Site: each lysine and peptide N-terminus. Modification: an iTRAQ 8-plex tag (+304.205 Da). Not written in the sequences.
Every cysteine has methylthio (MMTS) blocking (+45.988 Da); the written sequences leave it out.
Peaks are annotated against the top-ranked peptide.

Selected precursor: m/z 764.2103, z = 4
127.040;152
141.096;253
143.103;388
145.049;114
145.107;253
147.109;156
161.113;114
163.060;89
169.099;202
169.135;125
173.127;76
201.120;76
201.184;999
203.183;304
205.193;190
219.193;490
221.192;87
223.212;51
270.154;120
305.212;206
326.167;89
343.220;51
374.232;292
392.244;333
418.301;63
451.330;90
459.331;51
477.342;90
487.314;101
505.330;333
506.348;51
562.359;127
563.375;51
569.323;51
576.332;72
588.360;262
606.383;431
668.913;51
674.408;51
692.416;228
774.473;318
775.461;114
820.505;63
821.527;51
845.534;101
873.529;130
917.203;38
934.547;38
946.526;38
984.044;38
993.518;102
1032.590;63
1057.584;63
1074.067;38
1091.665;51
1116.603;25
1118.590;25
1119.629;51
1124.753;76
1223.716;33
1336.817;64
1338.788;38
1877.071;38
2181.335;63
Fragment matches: 451.330 y1, 692.416 y4, 1124.753 y5, 1336.817 y7, 668.913 y7²⁺, 2181.335 y12, 392.244 b1, 505.330 b2, 606.383 b3, 774.473 b5, 873.529 b6, 820.505 b15³⁺, 674.408 y4-H2O, 487.314 b2-H2O, 588.360 b3-H2O, 477.342 a2
Best match: SLTPAVPVESKPDKPSGK
Estimated probability: 90%
Mods: only the fixed ones
Molecular formula: C109[13C]28H233N33[15N]4O39
Theoretical neutral mass: 3052.8207 Da
Precursor error: -2.8 ppm
Intensity explained: 30%
Bonds covered: 10 of 17
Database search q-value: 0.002
Protein match: Calpastatin (CAST, P20810)
Location: 133-150
Protein's organism: Homo sapiens
Neutral mass: 3052.812 Da
Order not fixed by the main ion series: P4-A5, P7-K11, P12-D13, S16-G17

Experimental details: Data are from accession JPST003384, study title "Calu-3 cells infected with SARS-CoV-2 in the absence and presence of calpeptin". Sample: Homo sapiens. The study examines how the proteome of the human lung adenocarcinoma cell line Calu-3 changes on SARS-CoV-2 infection. Infection was done with and without calpeptin, a cysteine protease inhibitor that acts on the viral protease Mpro and on host cathepsin L and calpain. Each sample was fractionated, apparently by cation exchange, and the fractions were analysed by LC-MS/MS. Recorded for this sample: strain: Calu-3; material: cells. The peptides come from proteins digested with trypsin. The experiment used TripleTOF 5600 as its mass spectrometer.